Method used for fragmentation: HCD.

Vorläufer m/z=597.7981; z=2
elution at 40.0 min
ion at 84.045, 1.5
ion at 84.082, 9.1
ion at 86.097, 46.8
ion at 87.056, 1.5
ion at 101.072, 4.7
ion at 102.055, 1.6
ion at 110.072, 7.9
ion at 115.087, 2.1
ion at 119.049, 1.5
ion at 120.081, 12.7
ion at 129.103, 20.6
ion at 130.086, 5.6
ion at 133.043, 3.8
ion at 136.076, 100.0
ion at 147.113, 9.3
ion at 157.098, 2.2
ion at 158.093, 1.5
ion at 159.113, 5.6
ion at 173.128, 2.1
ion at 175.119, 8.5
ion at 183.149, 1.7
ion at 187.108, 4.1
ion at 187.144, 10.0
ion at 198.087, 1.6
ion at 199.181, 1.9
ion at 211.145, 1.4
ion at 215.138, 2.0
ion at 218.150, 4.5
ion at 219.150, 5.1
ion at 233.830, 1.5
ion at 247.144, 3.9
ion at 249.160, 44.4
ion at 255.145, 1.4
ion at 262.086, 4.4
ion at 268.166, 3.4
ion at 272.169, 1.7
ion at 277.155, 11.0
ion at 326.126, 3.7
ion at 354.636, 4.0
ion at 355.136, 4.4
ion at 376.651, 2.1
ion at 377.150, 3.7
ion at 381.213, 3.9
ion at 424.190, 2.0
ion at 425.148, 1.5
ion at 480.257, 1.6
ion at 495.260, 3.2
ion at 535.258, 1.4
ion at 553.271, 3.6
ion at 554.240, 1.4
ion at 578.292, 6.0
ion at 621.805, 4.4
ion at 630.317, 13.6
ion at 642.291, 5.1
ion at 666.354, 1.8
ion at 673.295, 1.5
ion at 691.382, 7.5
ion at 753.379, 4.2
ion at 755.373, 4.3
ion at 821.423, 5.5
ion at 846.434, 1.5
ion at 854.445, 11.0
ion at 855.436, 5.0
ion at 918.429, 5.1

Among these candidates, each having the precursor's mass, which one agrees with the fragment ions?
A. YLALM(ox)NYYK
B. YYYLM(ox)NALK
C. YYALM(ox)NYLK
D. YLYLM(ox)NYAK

YLYLM(ox)NYAK, option D.

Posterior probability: 0.99
Peak labels: 136.076 is imm. Y | 86.097 is imm. L/I | 249.160 is a2 | 129.103 is y1-18 | 277.155 is b2 | 854.445 is y7-64 | 147.113 is y1 | 84.082 is imm. K-17 | 691.382 is y6-64 | 578.292 is y5-64 | 130.086 is y1-17 | 642.291 is y5 | 918.429 is y7 | 218.150 is y2 | 262.086 is int. M(ox)N | 755.373 is y6 | 381.213 is y3 | 495.260 is y4 | 424.190 is int. YLM(ox) | 425.148 is int. M(ox)NY | 87.056 is imm. N